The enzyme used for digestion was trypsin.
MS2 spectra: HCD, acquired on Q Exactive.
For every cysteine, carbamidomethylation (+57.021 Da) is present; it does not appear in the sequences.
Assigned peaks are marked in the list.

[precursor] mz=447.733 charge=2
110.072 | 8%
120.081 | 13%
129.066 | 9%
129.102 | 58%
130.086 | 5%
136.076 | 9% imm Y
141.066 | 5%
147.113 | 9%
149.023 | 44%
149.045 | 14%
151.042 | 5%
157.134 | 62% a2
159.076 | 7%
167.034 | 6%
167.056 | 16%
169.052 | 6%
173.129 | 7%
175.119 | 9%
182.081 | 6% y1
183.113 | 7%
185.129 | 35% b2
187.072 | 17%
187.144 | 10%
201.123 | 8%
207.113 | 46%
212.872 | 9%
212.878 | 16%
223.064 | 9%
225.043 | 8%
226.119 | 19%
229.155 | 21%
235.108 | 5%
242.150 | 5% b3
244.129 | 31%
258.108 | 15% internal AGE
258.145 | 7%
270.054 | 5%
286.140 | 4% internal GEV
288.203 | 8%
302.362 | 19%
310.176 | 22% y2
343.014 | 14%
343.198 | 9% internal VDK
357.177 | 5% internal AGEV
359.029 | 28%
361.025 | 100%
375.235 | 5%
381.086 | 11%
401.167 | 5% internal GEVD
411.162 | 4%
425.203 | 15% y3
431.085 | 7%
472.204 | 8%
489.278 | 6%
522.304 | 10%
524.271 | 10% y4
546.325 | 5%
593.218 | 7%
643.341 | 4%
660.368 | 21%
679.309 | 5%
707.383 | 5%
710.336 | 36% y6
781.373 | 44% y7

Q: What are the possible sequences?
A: IAGEVDKY
Chance of being right: 0.99

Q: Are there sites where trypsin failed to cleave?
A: 1 found, after K7.

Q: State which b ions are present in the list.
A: b2 and b3.

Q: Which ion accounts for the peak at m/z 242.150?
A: m/z 242.150 is identified as b3, representing the first 3 residues (IAG), charge 1+.

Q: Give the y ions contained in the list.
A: y1, y2, y3, y4, y6 and y7.